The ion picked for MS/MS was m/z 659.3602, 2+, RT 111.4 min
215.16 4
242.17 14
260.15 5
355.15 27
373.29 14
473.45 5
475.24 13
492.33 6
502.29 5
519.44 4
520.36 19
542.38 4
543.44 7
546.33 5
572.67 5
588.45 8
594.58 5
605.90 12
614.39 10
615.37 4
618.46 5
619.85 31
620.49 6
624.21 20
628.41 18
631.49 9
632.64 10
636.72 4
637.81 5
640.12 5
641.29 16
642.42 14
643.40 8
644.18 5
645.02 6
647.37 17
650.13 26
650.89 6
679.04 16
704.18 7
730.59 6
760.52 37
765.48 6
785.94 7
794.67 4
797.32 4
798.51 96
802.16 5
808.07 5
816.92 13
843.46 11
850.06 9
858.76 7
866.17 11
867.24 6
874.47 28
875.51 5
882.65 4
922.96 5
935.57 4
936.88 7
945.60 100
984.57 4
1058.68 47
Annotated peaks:
475.24  y_5
588.45  y_6
798.51  y_8
945.60  y_9
473.45  y_9^2
1058.68  y_10
260.15  b_2
373.29  b_3
520.36  b_4
730.59  b_6
843.46  b_7
242.17  b_2-H2O
355.15  b_3-H2O
502.29  b_4-H2O
882.65  b_8-H2O
492.33  a_4
Top candidate: [Carbamidomethyl]-TTIFPILGGGER
Reliability: unlikely, 30%
Also possible: something unlisted (likely, 70%)

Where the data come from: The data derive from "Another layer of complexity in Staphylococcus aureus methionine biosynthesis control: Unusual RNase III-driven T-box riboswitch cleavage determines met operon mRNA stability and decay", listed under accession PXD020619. This sample is of Staphylococcus aureus subsp. aureus str. Newman origin. Protease for the digest: trypsin. The peptide ions were fragmented by CID. MS2 resolution: low (0.5 m/z tolerance).